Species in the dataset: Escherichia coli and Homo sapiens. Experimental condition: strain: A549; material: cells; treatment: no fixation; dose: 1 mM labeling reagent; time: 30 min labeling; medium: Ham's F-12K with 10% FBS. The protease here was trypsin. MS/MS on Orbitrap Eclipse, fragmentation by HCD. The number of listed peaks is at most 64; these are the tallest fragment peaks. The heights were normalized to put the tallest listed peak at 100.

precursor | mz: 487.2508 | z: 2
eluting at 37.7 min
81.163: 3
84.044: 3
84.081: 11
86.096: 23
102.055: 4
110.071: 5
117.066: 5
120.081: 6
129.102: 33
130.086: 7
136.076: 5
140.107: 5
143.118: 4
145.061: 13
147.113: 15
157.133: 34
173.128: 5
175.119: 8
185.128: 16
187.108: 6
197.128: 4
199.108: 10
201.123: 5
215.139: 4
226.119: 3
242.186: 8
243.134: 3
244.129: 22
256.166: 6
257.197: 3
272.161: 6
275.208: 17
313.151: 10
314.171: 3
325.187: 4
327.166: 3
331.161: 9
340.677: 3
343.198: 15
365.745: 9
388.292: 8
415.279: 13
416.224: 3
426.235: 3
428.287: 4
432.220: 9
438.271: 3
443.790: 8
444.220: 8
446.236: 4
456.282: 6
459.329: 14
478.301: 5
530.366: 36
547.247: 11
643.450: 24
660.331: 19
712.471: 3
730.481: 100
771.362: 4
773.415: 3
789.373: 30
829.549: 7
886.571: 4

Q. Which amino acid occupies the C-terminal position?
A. The residue is arginine (R).

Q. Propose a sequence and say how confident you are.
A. ALELDQER
Confidence in the match: 99%

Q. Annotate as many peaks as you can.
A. 175.12 (y_1) | 432.22 (y_3) | 547.25 (y_4) | 660.33 (y_5) | 789.37 (y_6) | 185.13 (b_2) | 314.17 (b_3) | 771.36 (y_6-H2O) | 157.13 (a_2) | 84.04 (E-H2O immonium) | 86.10 (L/I immonium) | 102.06 (E immonium)
Likely co-fragmented peptide: SGVSLAALKK/2 at m/z 487.31, with 145.06 (b_2) | 147.11 (y_1) | 244.13 (b_3) | 275.21 (y_2) | 331.16 (b_4) | 388.29 (y_3) | 459.33 (y_4) | 530.37 (y_5) | 643.45 (y_6) | 730.48 (y_7) | 829.55 (y_8) | 886.57 (y_9)